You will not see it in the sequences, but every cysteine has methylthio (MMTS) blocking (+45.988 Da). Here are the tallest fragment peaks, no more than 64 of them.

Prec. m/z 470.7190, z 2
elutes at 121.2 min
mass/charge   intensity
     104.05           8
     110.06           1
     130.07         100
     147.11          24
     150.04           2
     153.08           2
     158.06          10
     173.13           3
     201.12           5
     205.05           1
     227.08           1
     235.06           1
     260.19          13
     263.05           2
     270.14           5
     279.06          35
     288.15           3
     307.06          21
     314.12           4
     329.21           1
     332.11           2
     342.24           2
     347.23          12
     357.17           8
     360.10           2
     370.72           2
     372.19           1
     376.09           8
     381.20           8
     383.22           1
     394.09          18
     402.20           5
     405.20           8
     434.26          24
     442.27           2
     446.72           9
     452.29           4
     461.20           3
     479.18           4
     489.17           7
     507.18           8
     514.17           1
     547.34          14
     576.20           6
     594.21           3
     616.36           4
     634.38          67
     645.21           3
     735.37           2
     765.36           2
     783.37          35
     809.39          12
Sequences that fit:
  (+26.02)-MCSLSSLK [75%]
  (+26.02)-MCSISSLK [15%]
Fragment annotation (top candidate):
ion	m/z
a1	130.07
y6	634.38
a2	279.06
y7	783.37
y4	434.26
y1	147.11
b2	307.06
b3	394.09
y5	547.34
y2	260.19
y3	347.23
b1	158.06
imm. M	104.05
b4	507.18
b4-H2O	489.17
b5-H2O	576.20
int(SLS-H2O)	270.14
int(SL)	201.12
a4	479.18
int(SLS)	288.15
int(SL-CO)	173.13
b5	594.21
y7-H2O	765.36

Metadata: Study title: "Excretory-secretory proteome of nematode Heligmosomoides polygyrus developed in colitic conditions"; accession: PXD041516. The sample analysed here came from Heligmosomoides polygyrus bakeri. The sample: material: excretory-secretory products; time: L4 stage (6 days post infection). The peptides result from digestion with trypsin. Which instrument? LTQ Orbitrap Elite.